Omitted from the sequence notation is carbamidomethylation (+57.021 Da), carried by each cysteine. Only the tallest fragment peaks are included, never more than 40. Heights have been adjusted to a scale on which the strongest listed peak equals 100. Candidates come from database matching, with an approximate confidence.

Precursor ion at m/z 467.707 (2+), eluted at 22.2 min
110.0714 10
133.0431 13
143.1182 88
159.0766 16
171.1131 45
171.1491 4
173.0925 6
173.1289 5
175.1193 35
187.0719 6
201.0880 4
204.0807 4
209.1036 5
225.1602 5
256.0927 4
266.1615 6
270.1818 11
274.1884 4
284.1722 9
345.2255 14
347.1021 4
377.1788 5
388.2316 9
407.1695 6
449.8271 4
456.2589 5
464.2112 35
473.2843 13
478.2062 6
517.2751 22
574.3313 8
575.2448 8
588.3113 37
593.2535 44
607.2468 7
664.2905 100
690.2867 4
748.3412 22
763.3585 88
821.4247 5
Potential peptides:
1) DACAEVNR (99%)
Elemental formula: C35H59N13O15S | Theoretical neutral mass: 933.3974 Da | Backbone bonds with an ion: 5 of 7 | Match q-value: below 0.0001 | Residues whose order the peaks leave open: D1-A2, V6-N7
Fragment ions: 588.3113 [y5], 175.1193 [y1], 517.2751 [y4], 748.3412 [y6], 159.0766 [a2], 133.0431 [immonium C(cam)], 388.2316 [y3], 187.0719 [b2], 347.1021 [b3]
Probably mixed in: AVVAESSDR (2+, m/z 467.24): 171.1131 [b2], 270.1818 [b3], 377.1788 [y3], 464.2112 [y4], 593.2535 [y5], 664.2905 [y6], 763.3585 [y7]

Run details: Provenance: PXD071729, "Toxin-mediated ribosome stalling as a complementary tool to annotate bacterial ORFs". The biological source of the sample is Mycobacterium tuberculosis H37Rv. Peptides were produced with trypsin as the protease. Run on Orbitrap Eclipse.